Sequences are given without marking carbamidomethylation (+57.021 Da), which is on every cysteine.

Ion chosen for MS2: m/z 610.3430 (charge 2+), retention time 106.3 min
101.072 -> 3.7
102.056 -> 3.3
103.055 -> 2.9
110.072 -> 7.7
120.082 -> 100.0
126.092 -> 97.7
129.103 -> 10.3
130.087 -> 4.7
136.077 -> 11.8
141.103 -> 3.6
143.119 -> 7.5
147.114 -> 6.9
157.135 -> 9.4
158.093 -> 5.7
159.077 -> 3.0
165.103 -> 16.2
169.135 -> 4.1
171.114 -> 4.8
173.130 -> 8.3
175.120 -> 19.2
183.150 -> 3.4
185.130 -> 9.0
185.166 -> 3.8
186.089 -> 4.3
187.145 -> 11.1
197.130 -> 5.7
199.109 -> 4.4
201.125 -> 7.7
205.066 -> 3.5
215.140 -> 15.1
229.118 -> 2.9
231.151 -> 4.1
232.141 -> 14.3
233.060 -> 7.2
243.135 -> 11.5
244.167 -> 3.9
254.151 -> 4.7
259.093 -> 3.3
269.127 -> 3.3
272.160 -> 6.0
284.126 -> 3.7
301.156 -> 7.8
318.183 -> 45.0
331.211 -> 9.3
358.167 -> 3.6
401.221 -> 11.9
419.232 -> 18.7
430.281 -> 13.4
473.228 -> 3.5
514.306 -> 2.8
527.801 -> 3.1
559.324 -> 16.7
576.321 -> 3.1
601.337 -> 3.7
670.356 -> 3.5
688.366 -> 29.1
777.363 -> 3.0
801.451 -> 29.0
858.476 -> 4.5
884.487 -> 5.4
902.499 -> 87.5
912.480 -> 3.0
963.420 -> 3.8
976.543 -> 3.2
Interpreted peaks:
* 175.12 = y1 +R
* 232.14 = y2 +G
* 331.21 = y3 +V
* 430.28 = y4 +V
* 559.32 = y5 +E
* 688.37 = y6 +E
* 801.45 = y7 +I
* 902.50 = y8 +T
* 318.18 = b2 +[+42.0106]-FK
* 419.23 = b3 +T
* 158.09 = y1-NH3
* 670.36 = y6-H2O
* 884.49 = y8-H2O
* 301.16 = b2-NH3
* 401.22 = b3-H2O
* 514.31 = b4-H2O
* 601.34 = p-H2O++
* 187.15 = int(TI-CO)
* 197.13 = int(TI-H2O)
* 201.13 = int(EV-CO)
* 215.14 = int(TI)
* 229.12 = int(EV)
* 243.14 = int(IE)
* 259.09 = int(EE)
* 473.23 = int(TIEE)
* 102.06 = imm E
* 120.08 = imm F
Assignment: [+42.0106]-FKTIEEVVGR
Certainty: very high
Modifications: acetylation on the N-terminus | Mass error: +8.7 ppm | Protein: Aldehyde dehydrogenase, mitochondrial (ALDH2, P05091) | Residues: 427-436 | Protein's organism: Homo sapiens | Order not fixed by the main ion series: F1-K2

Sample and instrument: The analysed material came from Homo sapiens. Sample conditions: method: Q Exactive, LC-MS/MS. Protein cleavage by trypsin. Ions fragmented via HCD.